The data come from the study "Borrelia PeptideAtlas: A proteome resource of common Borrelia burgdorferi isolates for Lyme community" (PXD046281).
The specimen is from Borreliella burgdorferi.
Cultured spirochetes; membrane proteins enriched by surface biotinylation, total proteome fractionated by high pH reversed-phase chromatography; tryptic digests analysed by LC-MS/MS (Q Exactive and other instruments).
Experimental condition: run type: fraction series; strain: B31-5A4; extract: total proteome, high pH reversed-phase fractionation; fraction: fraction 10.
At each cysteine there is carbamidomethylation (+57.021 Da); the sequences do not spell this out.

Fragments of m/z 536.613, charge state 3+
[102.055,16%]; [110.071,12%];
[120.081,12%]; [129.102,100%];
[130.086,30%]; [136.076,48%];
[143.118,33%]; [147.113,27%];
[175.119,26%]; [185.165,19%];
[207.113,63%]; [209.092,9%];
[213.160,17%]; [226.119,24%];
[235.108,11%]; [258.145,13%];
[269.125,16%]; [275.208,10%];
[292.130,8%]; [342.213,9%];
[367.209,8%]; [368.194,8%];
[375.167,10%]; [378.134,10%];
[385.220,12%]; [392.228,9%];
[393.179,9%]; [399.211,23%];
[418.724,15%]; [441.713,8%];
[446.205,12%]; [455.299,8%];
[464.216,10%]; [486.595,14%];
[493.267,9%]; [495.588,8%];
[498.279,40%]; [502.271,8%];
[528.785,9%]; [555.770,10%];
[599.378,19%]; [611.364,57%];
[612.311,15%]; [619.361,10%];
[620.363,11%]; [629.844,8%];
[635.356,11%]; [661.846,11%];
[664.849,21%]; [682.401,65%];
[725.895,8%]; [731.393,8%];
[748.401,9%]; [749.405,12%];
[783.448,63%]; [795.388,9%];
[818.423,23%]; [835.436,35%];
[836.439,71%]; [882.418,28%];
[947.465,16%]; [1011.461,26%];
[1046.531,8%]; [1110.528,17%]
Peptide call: [Acetyl]-N[Deamidated]KVIVESCNM[Oxidation]VKK - 90%
Modified residues: acetylation on the N-terminus, deamidation on N1 and oxidation on M10; Formula: C67H118N18O23S2; Calculated mass: 1606.8059 Da; Matched intensity: 31%; Order not fixed by the main ion series: N9-V11
Annotation: 129.10 [y1-H2O+] | 130.09 [y1-NH3+] | 882.42 [y7+] | 147.11 [y1+] | 1011.46 [y8+] | 818.42 [y7-CH4SO+] | 1110.53 [y9+] | 947.47 [y8-CH4SO+] | 102.06 [Imm-E] | 612.31 [y10++] | 258.15 [a2+] | 635.36 [y5+] | 661.85 [y11++] | 275.21 [y2+] | 555.77 [y9++] | 795.39 [y6+] | 731.39 [y6-CH4SO+] | 629.84 [y11-CH4SO++] | 441.71 [y7++] | 725.90 [y12++] | 1046.53 [y9-CH4SO+]